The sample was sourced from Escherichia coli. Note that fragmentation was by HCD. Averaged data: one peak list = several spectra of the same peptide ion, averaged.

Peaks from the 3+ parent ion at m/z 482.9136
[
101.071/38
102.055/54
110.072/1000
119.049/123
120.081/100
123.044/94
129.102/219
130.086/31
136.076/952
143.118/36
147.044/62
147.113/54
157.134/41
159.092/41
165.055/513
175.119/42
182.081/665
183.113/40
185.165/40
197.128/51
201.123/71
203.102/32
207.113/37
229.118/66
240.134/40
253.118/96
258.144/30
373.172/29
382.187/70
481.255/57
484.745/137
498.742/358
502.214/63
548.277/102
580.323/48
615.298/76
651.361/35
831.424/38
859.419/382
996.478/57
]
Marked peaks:
182.08 y1
253.12 y2
258.14 b2
373.17 b3
502.21 b4
615.30 b5
859.42 b7
996.48 b8
498.74 b8^2
548.28 b9^2
240.13 b2-H2O
831.42 a7
382.19 internal PFH
481.26 internal PFHV
580.32 internal PFHVV
651.36 internal PFHVVA
102.06 immonium E
110.07 immonium H
120.08 immonium F
136.08 immonium Y
Possible identities:
- KEDELPFHVVAY (firm, 99%)
Explained intensity: 71% | Backbone bonds with an ion: 9 of 11 | Residues the ladder does not order: K1-E2, P6-F7